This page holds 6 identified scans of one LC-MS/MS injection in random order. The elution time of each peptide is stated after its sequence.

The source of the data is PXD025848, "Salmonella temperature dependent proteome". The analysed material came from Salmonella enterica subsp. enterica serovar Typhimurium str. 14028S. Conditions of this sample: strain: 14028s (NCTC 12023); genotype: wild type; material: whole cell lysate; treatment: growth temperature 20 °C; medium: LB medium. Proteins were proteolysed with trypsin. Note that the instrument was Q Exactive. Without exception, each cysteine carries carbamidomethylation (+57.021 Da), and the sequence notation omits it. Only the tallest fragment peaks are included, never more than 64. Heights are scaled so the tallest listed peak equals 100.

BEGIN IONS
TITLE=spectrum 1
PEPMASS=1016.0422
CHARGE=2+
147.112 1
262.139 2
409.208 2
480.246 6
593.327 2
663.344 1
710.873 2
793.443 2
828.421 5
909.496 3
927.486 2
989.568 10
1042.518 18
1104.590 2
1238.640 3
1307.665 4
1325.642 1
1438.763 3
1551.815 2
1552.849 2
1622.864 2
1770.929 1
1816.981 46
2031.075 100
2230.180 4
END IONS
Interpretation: VDVRDATGIDPVSLIAFDK - near certain, 99%
Assignments:
ion	m/z
y1	147.112
y2	262.139
y3	409.208
y4	480.246
y5	593.327
y7	793.443
y9	989.568
y10	1104.590
y17	1816.981
b9	927.486
b10	1042.518
b12	1238.640
b13++	663.344
b14	1438.763
b15	1551.815
b16	1622.864
b13-H2O	1307.665
b14-H2O++	710.873
prec	2031.075
Elution time: 113.9 minutes

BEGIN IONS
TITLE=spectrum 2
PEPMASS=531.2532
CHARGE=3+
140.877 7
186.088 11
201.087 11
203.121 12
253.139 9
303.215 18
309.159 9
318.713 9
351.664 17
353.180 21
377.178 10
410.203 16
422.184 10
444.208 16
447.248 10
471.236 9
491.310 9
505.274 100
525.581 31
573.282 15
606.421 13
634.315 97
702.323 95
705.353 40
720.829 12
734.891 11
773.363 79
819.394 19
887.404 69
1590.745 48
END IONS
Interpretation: MVRDAEANAESDRK - near certain, 99%
Assignments:
ion	m/z
y2	303.215
y4	505.274
y4++	253.139
y5	634.315
y6	705.353
y6++	353.180
y7	819.394
y7++	410.203
b5	573.282
b6	702.323
b6++	351.664
b7	773.363
b8	887.404
b8++	444.208
a2	203.121
prec-NH3+++	525.581
internal-AN	186.088
internal-AE	201.087
Elution time: 28.5 minutes

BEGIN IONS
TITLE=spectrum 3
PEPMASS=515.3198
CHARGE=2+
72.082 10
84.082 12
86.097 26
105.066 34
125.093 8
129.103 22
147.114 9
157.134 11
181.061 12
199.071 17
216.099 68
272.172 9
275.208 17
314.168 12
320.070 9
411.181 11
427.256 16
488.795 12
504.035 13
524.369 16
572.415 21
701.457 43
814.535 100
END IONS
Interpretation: SQLEAIIKK - near certain, 99%
Assignments:
ion	m/z
y1	147.114
y2	275.208
y5	572.415
y6	701.457
y7	814.535
b2	216.099
y1-H2O	129.103
b2-NH3	199.071
internal-LEAI	427.256
K-NH3 immonium	84.082
L/I immonium	86.097
Elution time: 51.6 minutes

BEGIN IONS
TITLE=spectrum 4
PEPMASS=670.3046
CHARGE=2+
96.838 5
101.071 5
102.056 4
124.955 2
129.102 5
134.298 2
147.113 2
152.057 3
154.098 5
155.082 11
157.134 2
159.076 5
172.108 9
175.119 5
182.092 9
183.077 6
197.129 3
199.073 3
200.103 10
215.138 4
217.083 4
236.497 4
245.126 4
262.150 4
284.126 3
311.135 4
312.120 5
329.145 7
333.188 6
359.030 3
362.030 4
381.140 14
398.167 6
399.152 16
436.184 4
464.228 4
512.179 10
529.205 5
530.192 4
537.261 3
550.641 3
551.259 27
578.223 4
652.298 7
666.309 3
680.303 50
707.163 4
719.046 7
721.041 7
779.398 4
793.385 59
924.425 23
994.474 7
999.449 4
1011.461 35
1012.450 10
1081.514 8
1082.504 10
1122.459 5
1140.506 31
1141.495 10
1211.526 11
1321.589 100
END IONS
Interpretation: QAESMLESMASR - near certain, 99%
Assignments:
ion	m/z
y1	175.119
y2	262.150
y3	333.188
y4	464.228
y5	551.259
y6	680.303
y7	793.385
y8	924.425
y9	1011.461
y10	1140.506
y11	1211.526
b2	200.103
b3	329.145
y2-NH3	245.126
b2-H2O	182.092
b2-NH3	183.077
b3-H2O	311.135
b3-NH3	312.120
b4-H2O	398.167
b4-NH3	399.152
b5-H2O	529.205
b5-NH3	530.192
a1	101.071
a2	172.108
internal-AS	159.076
internal-ES	217.083
E immonium	102.056
Elution time: 81.0 minutes

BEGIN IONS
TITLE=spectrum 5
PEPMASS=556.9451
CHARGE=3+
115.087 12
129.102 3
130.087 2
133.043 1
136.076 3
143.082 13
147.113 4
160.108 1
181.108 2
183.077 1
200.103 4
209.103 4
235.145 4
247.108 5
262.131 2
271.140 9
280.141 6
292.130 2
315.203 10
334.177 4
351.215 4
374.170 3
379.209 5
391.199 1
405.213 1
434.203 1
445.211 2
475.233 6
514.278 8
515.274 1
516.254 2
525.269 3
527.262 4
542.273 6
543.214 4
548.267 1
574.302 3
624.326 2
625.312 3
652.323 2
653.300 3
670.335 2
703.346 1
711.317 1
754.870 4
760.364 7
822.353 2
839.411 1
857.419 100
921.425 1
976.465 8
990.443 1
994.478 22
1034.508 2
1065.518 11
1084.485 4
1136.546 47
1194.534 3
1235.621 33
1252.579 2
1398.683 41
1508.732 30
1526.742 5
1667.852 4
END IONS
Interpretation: AAQYVAAHPGEVCPAK - near certain, 99%
Assignments:
ion	m/z
y1	147.113
y3	315.203
y4	475.233
y5	574.302
y6	703.346
y7	760.364
y8	857.419
y9	994.478
y10	1065.518
y11	1136.546
y12	1235.621
y13	1398.683
y14	1526.742
b2	143.082
b3	271.140
b4	434.203
b11++	548.267
y1-H2O	129.102
y1-NH3	130.087
y8-H2O	839.411
y9-H2O	976.465
y14-H2O	1508.732
y14-H2O++	754.870
a2	115.087
internal-AH-CO	181.108
internal-AQ	200.103
internal-AH	209.103
internal-AAH	280.141
internal-QY	292.130
internal-YVA	334.177
internal-VAAH	379.209
internal-QYV	391.199
internal-YVAA	405.213
C(cam) immonium	133.043
Y immonium	136.076
Elution time: 44.8 minutes

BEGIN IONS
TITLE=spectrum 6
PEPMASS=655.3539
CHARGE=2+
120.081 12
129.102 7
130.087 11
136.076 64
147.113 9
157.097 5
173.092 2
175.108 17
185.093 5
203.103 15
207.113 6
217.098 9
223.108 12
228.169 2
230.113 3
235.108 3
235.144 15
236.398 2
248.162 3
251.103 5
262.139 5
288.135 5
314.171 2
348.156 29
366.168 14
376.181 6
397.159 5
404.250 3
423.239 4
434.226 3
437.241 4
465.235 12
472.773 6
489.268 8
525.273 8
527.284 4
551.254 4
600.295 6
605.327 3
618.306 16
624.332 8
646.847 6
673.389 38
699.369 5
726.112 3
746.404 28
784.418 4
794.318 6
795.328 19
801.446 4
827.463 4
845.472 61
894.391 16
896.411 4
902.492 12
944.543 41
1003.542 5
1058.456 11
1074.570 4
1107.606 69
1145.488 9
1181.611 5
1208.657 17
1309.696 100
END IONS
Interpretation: TTYVVKELNDK - near certain, 99%
Assignments:
ion	m/z
y1	147.113
y2	262.139
y3	376.181
y4	489.268
y5	618.306
y6	746.404
y7	845.472
y7++	423.239
y8	944.543
y8++	472.773
y9	1107.606
y10	1208.657
b2	203.103
b3	366.168
b4	465.235
y1-H2O	129.102
y1-NH3	130.087
y5-H2O	600.295
y7-H2O	827.463
b2-H2O	185.093
b3-H2O	348.156
a2	175.108
a4	437.241
prec-NH3++	646.847
prec	1309.696
internal-VK	228.169
Y immonium	136.076
Elution time: 49.4 minutes